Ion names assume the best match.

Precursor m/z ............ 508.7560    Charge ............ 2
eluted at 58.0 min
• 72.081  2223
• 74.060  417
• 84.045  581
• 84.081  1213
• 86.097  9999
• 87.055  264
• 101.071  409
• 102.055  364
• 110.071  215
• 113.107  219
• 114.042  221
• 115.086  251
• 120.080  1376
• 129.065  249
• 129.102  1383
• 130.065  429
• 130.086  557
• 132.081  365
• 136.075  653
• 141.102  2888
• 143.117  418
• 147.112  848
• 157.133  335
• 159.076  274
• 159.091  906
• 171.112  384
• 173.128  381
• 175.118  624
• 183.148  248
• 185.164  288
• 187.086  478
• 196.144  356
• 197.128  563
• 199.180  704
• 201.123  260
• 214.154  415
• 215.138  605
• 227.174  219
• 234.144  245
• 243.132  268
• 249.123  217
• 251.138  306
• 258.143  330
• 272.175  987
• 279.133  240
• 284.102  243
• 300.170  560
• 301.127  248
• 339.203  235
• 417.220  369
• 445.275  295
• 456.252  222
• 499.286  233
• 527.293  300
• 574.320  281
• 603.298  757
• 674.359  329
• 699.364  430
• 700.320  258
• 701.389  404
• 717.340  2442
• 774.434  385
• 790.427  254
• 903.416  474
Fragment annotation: 175.12 [y1 +R] | 417.22 [y3 +QN] | 603.30 [y4 +W] | 717.34 [y5 +N] | 903.42 [y6 +W] | 300.17 [b2 +IW] | 700.32 [y5-NH3] | 272.18 [a2] | 84.05 [Imm-Q-NH3] | 86.10 [Imm-L/I] | 87.06 [Imm-N] | 101.07 [Imm-Q] | 159.09 [Imm-W]
Candidate: IWNWQNR
Posterior probability: 99%
Modifications: none; Elemental formula: C47H65N15O11; Precursor error: -1.3 ppm; Explained intensity: 42%; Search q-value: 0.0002

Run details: The sample is from Saccharomyces cerevisiae. Enzyme: trypsin. MS/MS on Q Exactive, fragmentation by HCD.